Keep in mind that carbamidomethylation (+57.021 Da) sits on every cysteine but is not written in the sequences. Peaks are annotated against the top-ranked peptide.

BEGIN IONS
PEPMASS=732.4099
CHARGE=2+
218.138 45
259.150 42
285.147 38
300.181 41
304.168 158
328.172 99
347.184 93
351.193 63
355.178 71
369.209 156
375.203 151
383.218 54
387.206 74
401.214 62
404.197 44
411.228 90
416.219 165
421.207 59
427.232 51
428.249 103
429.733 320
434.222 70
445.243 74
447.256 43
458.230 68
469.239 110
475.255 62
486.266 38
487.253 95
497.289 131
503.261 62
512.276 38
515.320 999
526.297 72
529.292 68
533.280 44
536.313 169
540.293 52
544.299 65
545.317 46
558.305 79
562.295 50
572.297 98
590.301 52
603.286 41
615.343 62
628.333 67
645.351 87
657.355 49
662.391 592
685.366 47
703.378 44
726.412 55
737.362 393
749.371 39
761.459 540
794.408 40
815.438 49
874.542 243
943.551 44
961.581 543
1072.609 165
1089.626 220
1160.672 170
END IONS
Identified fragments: {"y5": 515.32, "y6": 662.39, "y7": 761.46, "y8": 874.54, "y9": 961.58, "y10": 1089.63, "y10^2": 545.32, "y11": 1160.67, "b3": 304.17, "b4": 375.20, "b5": 503.26, "b6": 590.30, "b7": 703.38, "y6-NH3": 645.35, "y9-H2O": 943.55, "y10-NH3": 1072.61, "y10-H2O^2": 536.31, "b7-H2O": 685.37, "int QSIV": 428.25, "int VFPT": 445.24}
Possible sequences:
* GVFAQSIVFPTVAK | 99%
PTMs: none | Calculated mass: 1462.8184 Da | Explained intensity: 56% | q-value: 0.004 | Measured neutral mass: 1462.805 Da

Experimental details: Runs appear to come from Bacillus subtilis samples labelled with group letters B, C and D, each measured in four sets. Digested with trypsin.